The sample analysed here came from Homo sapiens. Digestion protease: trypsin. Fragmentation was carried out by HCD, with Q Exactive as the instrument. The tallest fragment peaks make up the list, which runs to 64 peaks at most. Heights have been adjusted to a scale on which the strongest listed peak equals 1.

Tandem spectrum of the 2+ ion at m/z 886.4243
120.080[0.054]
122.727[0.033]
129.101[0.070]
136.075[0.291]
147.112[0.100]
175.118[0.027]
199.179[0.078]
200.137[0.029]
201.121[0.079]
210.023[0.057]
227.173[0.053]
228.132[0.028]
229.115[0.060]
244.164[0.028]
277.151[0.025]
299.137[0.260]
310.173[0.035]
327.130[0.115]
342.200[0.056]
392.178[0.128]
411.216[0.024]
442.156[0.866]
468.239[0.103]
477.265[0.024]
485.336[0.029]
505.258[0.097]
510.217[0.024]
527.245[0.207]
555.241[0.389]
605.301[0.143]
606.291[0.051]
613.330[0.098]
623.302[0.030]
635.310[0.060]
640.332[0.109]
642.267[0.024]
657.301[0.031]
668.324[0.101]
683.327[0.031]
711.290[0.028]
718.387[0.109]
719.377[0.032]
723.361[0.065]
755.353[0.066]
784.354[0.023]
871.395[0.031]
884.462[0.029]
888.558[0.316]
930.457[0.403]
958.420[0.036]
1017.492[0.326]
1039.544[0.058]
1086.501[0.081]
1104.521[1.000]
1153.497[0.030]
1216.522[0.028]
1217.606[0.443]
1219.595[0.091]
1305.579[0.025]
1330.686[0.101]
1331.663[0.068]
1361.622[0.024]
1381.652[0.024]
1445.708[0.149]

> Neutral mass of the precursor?
Using (m/z − 1.00728) × 2, the mass is 1770.834 Da.

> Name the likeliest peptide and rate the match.
YYDLISSPDIHGTYK (confidence 99%)

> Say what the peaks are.
129.101 -> y1-18; 136.075 -> imm Y; 147.112 -> y1; 199.179 -> internal LI-28; 201.121 -> internal IS; 227.173 -> internal LI; 229.115 -> internal DL; 299.137 -> a2; 310.173 -> y2; 327.130 -> b2; 342.200 -> internal DLI; 392.178 -> internal YDL; 411.216 -> y3; 442.156 -> b3; 468.239 -> y4; 505.258 -> internal YDLI; 527.245 -> a4; 555.241 -> b4; 605.301 -> y5; 640.332 -> a5; 668.324 -> b5; 718.387 -> y6; 723.361 -> y13^2; 755.353 -> b6; 930.457 -> y8; 1017.492 -> y9; 1086.501 -> y10-18; 1104.521 -> y10; 1217.606 -> y11; 1330.686 -> y12; 1361.622 -> b12; 1445.708 -> y13